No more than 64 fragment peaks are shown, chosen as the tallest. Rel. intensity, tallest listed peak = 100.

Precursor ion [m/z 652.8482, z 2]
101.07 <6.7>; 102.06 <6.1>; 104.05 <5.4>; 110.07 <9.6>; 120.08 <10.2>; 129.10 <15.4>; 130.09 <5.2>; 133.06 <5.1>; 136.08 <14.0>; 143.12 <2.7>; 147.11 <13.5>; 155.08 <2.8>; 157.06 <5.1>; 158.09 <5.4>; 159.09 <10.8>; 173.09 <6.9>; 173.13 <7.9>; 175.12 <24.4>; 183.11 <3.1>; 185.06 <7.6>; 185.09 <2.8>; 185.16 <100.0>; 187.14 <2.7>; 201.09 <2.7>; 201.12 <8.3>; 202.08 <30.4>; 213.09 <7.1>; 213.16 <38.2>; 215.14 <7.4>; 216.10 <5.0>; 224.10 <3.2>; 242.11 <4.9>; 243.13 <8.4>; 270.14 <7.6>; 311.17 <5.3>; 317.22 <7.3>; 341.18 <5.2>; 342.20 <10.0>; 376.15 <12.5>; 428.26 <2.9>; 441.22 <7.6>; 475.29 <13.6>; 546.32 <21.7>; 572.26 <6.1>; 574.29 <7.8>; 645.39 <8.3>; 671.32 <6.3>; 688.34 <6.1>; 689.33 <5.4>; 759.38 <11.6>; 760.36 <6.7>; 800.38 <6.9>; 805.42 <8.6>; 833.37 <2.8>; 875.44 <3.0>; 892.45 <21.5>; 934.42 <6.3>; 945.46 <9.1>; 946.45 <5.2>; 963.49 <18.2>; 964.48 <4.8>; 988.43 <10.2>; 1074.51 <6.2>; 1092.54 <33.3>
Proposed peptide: VIEASC[Carbamidomethyl]VAGTGLK (near certain)
Formula: C55H97N15O19S
Error: +1.0 ppm
Intensity explained: 55%
Bonds covered: 9 of 12
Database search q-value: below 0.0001
Measured neutral mass: 1303.682 Da
Stretches of unproven order: V1-I2, G9-T10, G11-L12
Fragment annotation: imm(E) = 102.06 | y1-H2O = 129.10 | y1-NH3 = 130.09 | y1 = 147.11 | EA-CO internal = 173.09 | a2 = 185.16 | EA internal = 201.09 | b2 = 213.16 | IE-CO internal = 215.14 | GTG internal = 216.10 | IE internal = 243.13 | y3 = 317.22 | b3 = 342.20 | y5 = 475.29 | y6 = 546.32 | y7 = 645.39 | b7 = 759.38 | y8 = 805.42 | y9-NH3 = 875.44 | y9 = 892.45 | y10 = 963.49 | y11-H2O = 1074.51 | y11 = 1092.54

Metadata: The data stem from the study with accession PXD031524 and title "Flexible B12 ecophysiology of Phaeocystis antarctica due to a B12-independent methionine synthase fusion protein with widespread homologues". This sample is of Phaeocystis antarctica origin. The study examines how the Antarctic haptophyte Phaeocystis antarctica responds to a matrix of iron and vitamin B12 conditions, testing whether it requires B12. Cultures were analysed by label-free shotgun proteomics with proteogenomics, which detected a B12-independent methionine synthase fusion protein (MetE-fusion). Protein digestion was performed with trypsin. Measurements were performed with Q Exactive as the instrument.